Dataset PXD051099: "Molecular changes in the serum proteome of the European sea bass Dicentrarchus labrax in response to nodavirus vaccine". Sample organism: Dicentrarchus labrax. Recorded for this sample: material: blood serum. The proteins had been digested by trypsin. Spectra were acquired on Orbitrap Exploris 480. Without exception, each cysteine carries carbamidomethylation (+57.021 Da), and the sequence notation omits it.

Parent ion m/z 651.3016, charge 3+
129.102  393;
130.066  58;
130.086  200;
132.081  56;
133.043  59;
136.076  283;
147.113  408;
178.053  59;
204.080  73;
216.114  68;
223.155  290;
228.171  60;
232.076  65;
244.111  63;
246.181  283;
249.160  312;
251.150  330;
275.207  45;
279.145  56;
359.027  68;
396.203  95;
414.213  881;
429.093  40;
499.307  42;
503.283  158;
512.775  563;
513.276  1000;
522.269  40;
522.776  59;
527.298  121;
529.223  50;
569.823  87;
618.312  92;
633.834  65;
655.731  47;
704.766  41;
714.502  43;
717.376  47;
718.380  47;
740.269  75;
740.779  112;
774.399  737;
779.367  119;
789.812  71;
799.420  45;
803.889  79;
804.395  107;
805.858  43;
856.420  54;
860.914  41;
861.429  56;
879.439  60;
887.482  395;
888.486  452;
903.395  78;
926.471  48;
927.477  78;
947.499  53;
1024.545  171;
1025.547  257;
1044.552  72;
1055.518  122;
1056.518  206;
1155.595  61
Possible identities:
* CANPGEASSYYAVAVVKK and a calcium ion in place of two protons (+37.947 Da), position not fixed by the fragments (confidence 35%)
* anything else (confidence 65%)
Measured neutral mass: 1950.883 Da
Peak assignments: y1-H2O 129.102; y1-NH3 130.086; a1 133.043; immonium Y 136.076; y1 147.113; a2 204.080; b2 232.076; y2 275.207; y15²⁺ 803.889; y15²⁺+i 804.395; y16²⁺ 860.914; b17²⁺ 903.395